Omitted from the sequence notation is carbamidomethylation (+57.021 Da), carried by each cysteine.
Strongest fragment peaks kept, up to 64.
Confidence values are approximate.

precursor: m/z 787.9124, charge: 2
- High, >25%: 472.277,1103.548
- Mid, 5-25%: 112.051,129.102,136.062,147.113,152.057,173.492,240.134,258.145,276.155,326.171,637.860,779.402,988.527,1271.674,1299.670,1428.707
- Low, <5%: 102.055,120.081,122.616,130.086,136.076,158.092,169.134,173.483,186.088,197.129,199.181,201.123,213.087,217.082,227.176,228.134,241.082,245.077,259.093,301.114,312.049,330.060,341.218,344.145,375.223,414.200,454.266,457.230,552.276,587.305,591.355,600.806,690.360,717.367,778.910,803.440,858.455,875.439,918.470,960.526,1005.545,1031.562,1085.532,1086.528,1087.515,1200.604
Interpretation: NADLFRGTLDPVEK
Confidence: secure, 99%
Cleavages seen: 10 of 13 | Organism: Homo sapiens | Neutral mass: 1573.810 Da | Termini: one end was not made by the enzyme | Stretches of unproven order: N1-A2, F5-R6, G7-T8
What each peak is:
mz,ion
147.113,y1
276.155,y2
375.223,y3
472.277,y4
587.305,y5
858.455,y8
637.860,y11(2+)
186.088,b2
301.114,b3
414.200,b4
717.367,b6
875.439,b8
988.527,b9
1103.548,b10
552.276,b10(2+)
1200.604,b11
600.806,b11(2+)
1299.670,b12
1428.707,b13
129.102,y1-18
130.086,y1-17
258.145,y2-18
454.266,y4-18
1085.532,b10-18
1086.528,b10-17
158.092,a2
960.526,a9
1271.674,a12
778.910,precursor-18(2+)
779.402,precursor-17(2+)
169.134,int. PV-28
197.129,int. PV
213.087,int. DP
326.171,int. LDP
102.055,E immonium
120.081,F immonium

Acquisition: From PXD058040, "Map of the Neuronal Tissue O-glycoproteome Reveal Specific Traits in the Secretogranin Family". This sample is of Homo sapiens origin. Sample conditions: strain: SH-SY5Y; material: conditioned culture medium (secretome); genotype: wild type; medium: serum-free RPMI. Digestion: trypsin. Acquired on Orbitrap Fusion with HCD.